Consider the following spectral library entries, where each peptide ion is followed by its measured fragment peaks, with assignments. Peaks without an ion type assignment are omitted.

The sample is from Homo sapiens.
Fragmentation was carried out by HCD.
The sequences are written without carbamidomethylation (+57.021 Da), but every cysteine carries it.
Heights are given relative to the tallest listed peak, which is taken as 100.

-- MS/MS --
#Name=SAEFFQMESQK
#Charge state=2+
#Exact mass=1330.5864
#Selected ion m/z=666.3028
101.072; 10 immonium Q
102.056; 22 immonium E
104.054; 5 immonium M
120.081; 68 immonium F
129.103; 24 y1-H2O
130.087; 14 y1-NH3
131.082; 88 a2
147.113; 23 y1
159.077; 100 b2
173.093; 5 internal AE-CO
201.087; 9 internal AE
216.098; 8 internal SQ
249.124; 19 internal EF-CO
257.162; 6 y2-H2O
258.145; 11 y2-NH3
261.091; 6 internal ME
267.149; 12 internal FF-CO
270.109; 5 b3-H2O
275.171; 7 y2
276.135; 17 internal FQ
277.117; 14 internal EF
288.119; 58 b3
295.144; 4 internal FF
362.204; 38 y3
423.203; 7 internal FFQ
435.189; 7 b4
473.237; 8 y4-H2O
491.247; 22 y4
622.287; 37 y5
732.333; 9 y6-H2O
733.321; 24 y6-NH3
750.347; 25 y6
897.415; 37 y7
1044.486; 23 y8
1173.533; 7 y9
Estimated probability: 0.99

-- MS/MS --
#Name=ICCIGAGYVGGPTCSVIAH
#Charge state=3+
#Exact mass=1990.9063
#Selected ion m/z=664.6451
110.072; 52 immonium H
127.087; 10 internal GP-CO
129.103; 16 internal VG-CO
133.043; 8 immonium C(cam)
136.076; 100 immonium Y
155.081; 4 internal GP
156.077; 36 y1
157.097; 8 internal VG
157.134; 14 internal IA-CO
171.113; 10 internal IG
185.128; 3 internal IA
199.107; 4 internal PT
209.103; 3 y2-H2O
212.103; 8 internal GGP
227.114; 20 y2
246.127; 8 a2
274.124; 7 b2
340.197; 12 y3
347.136; 4 internal CSV
434.154; 18 b3
442.719; 27 y8^2
471.224; 10 y9^2
526.295; 11 y5
604.258; 3 b5
686.327; 12 y6
704.325; 11 a7
732.315; 23 b7
787.372; 10 y7
877.364; 4 b8-H2O
884.433; 14 y8
895.377; 14 b8
941.450; 9 y9
980.466; 3 y10-H2O
998.471; 40 y10
1097.535; 3 y11
Estimated probability: 0.99

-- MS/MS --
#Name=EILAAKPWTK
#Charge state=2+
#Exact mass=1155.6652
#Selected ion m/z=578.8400
129.103; 48 y1-H2O
130.087; 11 y1-NH3
147.113; 24 y1
185.129; 8 internal LA
215.139; 100 a2
225.123; 6 b2-H2O
243.134; 27 b2
248.161; 8 y2
284.140; 5 internal PW
338.208; 22 b3-H2O
401.233; 13 y7^2
457.779; 46 y8^2
513.287; 10 y4-H2O
531.294; 77 y4
569.833; 24 precursor-H2O^2
659.386; 12 y5
730.426; 40 y6
801.461; 62 y7
914.551; 54 y8
Estimated probability: 0.99

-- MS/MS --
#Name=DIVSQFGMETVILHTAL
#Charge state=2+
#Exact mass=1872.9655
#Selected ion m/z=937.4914
110.072; 12 immonium H
120.081; 5 immonium F
173.092; 4 internal TA
187.108; 10 internal VS
201.124; 100 a2
216.098; 20 internal SQ
229.119; 74 b2
239.114; 16 internal HT
251.151; 17 internal LH
276.136; 3 internal QF
297.157; 6 internal VSQ-H2O
310.178; 3 b3-H2O
315.167; 6 internal VSQ
328.188; 21 b3
334.188; 4 internal LHT-H2O
352.199; 4 internal LHT
363.167; 4 internal SQF
364.235; 7 internal ILH
397.208; 5 b4-H2O
415.217; 5 b4
423.236; 25 y4-H2O
441.247; 21 y4
465.284; 4 internal ILHT
525.267; 3 b5-H2O
536.319; 13 y5-H2O
543.279; 3 b5
554.331; 8 y5
649.404; 5 y6-H2O
667.417; 9 y6
690.350; 5 b6
867.532; 5 y8
978.566; 3 y9-H2O
996.568; 5 y9
1127.599; 3 y10
1166.634; 6 y11-H2O
1184.632; 10 y11
1313.692; 3 y12-H2O
1331.701; 6 y12
Estimated probability: 0.99

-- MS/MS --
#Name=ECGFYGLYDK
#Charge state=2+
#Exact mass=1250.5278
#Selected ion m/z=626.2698
102.055; 25 a1
120.081; 71 immonium F
129.102; 22 y1-H2O
130.086; 14 y1-NH3
133.043; 10 immonium C(cam)
136.075; 59 immonium Y
147.113; 37 y1
218.059; 10 internal CG
221.092; 6 internal YG
244.129; 6 y2-H2O
262.085; 9 a2
262.139; 47 y2
272.066; 41 b2-H2O
279.097; 8 internal YD
290.081; 16 b2
329.091; 89 b3-H2O
334.177; 15 internal YGL
347.102; 8 b3
365.129; 10 internal CGF
368.158; 7 internal GFY
425.203; 60 y3
476.158; 20 b4-H2O
538.284; 20 y4
595.308; 100 y5
639.223; 6 b5-H2O
696.242; 8 b6-H2O
758.369; 85 y6
905.440; 15 y7
962.461; 76 y8
Estimated probability: 0.99

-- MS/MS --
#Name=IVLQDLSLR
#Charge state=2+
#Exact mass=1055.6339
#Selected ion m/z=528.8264
158.093; 2 y1-NH3
173.129; 2 internal LS-CO
175.120; 13 y1
185.166; 79 a2
201.125; 3 internal LS
213.161; 40 b2
242.151; 9 internal LQ
244.094; 3 internal QD
271.177; 3 y2-NH3
288.205; 4 y2
298.141; 1 internal DLS-H2O
316.152; 1 internal DLS
326.245; 2 b3
357.177; 5 internal LQD
357.206; 3 y6-H2O^2
358.214; 3 y3-NH3
366.207; 1 y6^2
375.237; 12 y3
414.237; 1 y7-NH3^2
422.750; 2 y7^2
470.312; 1 y4-H2O
471.295; 2 y4-NH3
488.321; 47 y4
586.323; 2 y5-NH3
603.349; 52 y5
713.398; 6 y6-H2O
714.383; 16 y6-NH3
731.408; 44 y6
826.487; 2 y7-H2O
827.473; 3 y7-NH3
844.492; 100 y7
943.561; 12 y8
Estimated probability: 0.99